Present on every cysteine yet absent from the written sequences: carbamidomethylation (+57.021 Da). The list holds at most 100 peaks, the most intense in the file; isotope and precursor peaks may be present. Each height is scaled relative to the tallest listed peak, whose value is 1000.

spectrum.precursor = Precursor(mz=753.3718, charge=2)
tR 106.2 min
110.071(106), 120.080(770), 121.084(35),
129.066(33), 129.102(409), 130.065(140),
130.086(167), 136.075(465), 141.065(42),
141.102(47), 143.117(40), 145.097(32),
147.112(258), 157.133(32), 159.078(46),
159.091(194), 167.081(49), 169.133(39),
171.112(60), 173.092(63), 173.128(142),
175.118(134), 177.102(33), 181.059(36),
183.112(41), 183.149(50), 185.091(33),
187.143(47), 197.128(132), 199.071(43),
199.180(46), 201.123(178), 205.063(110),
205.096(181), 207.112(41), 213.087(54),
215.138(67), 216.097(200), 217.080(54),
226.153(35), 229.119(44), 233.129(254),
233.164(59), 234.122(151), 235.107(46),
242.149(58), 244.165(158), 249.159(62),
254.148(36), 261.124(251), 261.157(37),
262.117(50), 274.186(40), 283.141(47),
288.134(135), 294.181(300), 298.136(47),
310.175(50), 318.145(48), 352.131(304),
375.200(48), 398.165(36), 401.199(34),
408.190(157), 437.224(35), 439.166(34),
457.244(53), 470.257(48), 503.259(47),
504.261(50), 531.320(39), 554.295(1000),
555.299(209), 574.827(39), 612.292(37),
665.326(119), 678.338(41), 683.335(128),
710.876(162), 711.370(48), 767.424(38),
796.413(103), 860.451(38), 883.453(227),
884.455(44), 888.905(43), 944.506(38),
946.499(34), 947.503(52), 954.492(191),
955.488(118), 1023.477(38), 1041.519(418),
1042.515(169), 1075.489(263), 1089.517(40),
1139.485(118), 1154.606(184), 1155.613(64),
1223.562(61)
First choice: FGM[Oxidation]LSASLEPYFK
Match probability: 0.99
Other contenders: none found
Elemental formula: C71H104N14O20S | Monoisotopic mass: 1504.7272 Da | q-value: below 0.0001 | Observed mass: 1504.729 Da
Fragment annotation:
ion	m/z
imm F	120.080
imm F 13C	121.084
y1-H2O+	129.102
y1-NH3+	130.086
imm Y	136.075
y1+	147.112
LS-CO internal	173.128
a2+	177.102
LS-H2O internal	183.112
LS internal	201.123
GM[Oxidation] internal	205.063
b2+	205.096
M[Oxidation]L-CO internal	233.129
M[Oxidation]L internal	261.124
b3-CH4SO+	288.134
y2+	294.181
GM[Oxidation]L internal	318.145
b3+	352.131
ASLE internal	401.199
PYF internal	408.190
y3+	457.244
y4+	554.295
y4+ 13C	555.299
y5-H2O+	665.326
y5+	683.335
y6+	796.413
y7+	883.453
y7+ 13C	884.455
y8+	954.492
y8+ 13C	955.488
y9+	1041.519
y9+ 13C	1042.515
y10+	1154.606
y10+ 13C	1155.613

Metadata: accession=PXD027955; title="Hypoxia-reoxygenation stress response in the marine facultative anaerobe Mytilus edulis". The sample was prepared from Mytilus edulis. The sample: material: digestive gland mitochondria; extract: phosphoprotein enrichment; treatment: normoxic control. enzyme=trypsin. Data were collected on Q Exactive.